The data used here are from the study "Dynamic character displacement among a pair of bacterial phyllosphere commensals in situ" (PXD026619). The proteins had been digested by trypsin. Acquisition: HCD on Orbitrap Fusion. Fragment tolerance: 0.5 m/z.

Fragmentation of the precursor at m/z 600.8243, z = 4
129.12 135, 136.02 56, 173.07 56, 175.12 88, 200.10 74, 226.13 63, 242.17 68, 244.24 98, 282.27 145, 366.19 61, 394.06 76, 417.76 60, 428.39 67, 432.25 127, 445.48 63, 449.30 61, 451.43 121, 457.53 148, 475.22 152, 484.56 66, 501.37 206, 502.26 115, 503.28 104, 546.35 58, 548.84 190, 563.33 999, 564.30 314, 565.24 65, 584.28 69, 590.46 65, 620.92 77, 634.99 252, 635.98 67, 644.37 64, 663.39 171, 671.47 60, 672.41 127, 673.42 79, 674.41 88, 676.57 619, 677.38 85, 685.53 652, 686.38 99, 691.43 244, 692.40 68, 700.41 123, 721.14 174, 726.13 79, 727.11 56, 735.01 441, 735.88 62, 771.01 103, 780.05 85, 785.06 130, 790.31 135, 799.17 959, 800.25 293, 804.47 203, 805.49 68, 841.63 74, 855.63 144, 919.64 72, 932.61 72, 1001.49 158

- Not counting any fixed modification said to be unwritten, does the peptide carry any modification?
  The answer is no.

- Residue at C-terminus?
  R, that is, arginine.

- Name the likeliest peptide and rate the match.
  1. RAGIADRDIQTATVQLQPQYR [very strong]

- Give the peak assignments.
  175.12 y1, 563.33 y4, 282.27 y4^2, 691.43 y5, 804.47 y6, 932.61 y7, 584.28 b6, 428.39 b8^2, 548.84 b10^2, 634.99 b12^2, 685.53 b13^2, 457.53 b13^3, 735.01 b14^2, 799.17 b15^2, 919.64 b17^2, 449.30 y3-NH3, 546.35 y4-NH3, 674.41 y5-NH3, 590.46 b11-H2O^2, 676.57 b13-H2O^2, 129.12 a1, 451.43 b5-H2O or b13-H2O^3, 855.63 b16^2 or b8, 136.02 imm. Y, 564.30 y4+i, 692.40 y5+i, 805.49 y6+i